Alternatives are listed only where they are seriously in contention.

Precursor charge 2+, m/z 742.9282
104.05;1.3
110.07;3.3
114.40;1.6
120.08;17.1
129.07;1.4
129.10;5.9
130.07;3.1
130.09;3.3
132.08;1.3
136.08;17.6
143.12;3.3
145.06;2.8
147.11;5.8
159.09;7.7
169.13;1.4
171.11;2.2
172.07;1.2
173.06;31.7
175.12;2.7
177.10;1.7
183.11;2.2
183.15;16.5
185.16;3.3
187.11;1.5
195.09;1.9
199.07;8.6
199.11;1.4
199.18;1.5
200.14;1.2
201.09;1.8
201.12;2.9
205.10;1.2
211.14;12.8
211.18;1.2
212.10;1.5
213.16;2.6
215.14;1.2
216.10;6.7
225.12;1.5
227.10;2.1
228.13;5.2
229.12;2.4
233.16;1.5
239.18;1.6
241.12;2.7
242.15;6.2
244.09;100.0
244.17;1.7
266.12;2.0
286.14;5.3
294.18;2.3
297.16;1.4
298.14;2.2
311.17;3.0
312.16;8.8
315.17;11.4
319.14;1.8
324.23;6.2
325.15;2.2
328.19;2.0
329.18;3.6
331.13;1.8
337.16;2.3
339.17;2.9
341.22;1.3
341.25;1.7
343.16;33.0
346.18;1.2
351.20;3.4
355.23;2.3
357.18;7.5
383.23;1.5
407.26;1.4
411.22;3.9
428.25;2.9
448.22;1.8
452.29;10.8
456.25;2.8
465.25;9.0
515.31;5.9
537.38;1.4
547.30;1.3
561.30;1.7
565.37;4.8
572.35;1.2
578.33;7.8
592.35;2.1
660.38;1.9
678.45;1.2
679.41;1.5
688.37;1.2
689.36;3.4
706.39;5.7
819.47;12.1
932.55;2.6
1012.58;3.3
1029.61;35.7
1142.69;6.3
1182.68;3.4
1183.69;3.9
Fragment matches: 147.11 y1 +K; 294.18 y2 +F; 351.20 y3 +G; 465.25 y4 +N; 578.33 y5 +I; 706.39 y6 +Q; 819.47 y7 +L; 932.55 y8 +I; 1029.61 y9 +P; 515.31 y9++; 1142.69 y10 +L; 173.06 b2 +DG; 244.09 b3 +A; 343.16 b4 +V; 456.25 b5 +L; 129.10 y1-H2O; 130.09 y1-NH3; 448.22 y4-NH3; 561.30 y5-NH3; 689.36 y6-NH3; 1012.58 y9-NH3; 325.15 b4-H2O; 145.06 a2; 216.10 a3; 315.17 a4; 428.25 a5; 129.07 internal GA; 143.12 internal AV-CO; 171.11 internal AV; 172.07 internal NG; 177.10 internal GF-CO; 183.15 internal LP-CO; 185.16 internal VL-CO; 200.14 internal IN-CO; 205.10 internal GF; 211.14 internal LP; 213.16 internal VL; 228.13 internal IN; 242.15 internal LQ; 319.14 internal NGF; 324.23 internal LPI; 341.22 internal GAVL; 355.23 internal ILQ; 452.29 internal PILQ; 565.37 internal PILQI; 679.41 internal PILQIN; 120.08 imm. F
Likeliest peptide: DGAVLPILQINGFK
Estimated confidence: very high
PTMs: none
Monoisotopic mass: 1483.8399 Da
Intensity explained: 74%
Cleavages seen: 12 of 13
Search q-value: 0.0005
Order not fixed by the main ion series: D1-G2

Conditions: The peptides come from proteins digested with trypsin. Mass spectrometer: Q Exactive. Fragmentation method: HCD.